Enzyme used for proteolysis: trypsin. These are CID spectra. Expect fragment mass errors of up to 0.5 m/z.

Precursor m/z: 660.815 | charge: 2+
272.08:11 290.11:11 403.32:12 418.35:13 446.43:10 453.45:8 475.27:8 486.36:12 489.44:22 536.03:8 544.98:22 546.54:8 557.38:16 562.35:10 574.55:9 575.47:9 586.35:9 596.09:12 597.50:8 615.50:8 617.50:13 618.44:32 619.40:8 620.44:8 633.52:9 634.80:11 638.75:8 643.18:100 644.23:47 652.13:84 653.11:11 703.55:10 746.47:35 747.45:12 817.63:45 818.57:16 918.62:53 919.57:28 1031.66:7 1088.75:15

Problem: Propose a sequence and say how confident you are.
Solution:
* MTGLTAQEAQDR (0.99)

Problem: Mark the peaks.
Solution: precursor-H2O++ = 652.13 | y8 = 918.62 | y7 = 817.63 | y6 = 746.47 | y5 = 618.44 | y8 13C = 919.57 | y10++ = 544.98 | y4 = 489.44 | b6-H2O = 557.38 | y7 13C = 818.57 | y10 = 1088.75 | y3 = 418.35 | b4 = 403.32 | b5-H2O = 486.36 | y6 13C = 747.45 | b3-H2O or y2-H2O = 272.08 | b3 or y2 = 290.11 | b7 = 703.55 | b6 = 575.47 | y5 13C = 619.40 | y10-H2O++ = 536.03

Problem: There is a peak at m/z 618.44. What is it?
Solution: That peak, m/z 618.44, is y5: the last 5 residues (EAQDR), charge 1+.

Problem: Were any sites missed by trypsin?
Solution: Zero.

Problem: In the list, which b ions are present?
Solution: b4, b6 and b7.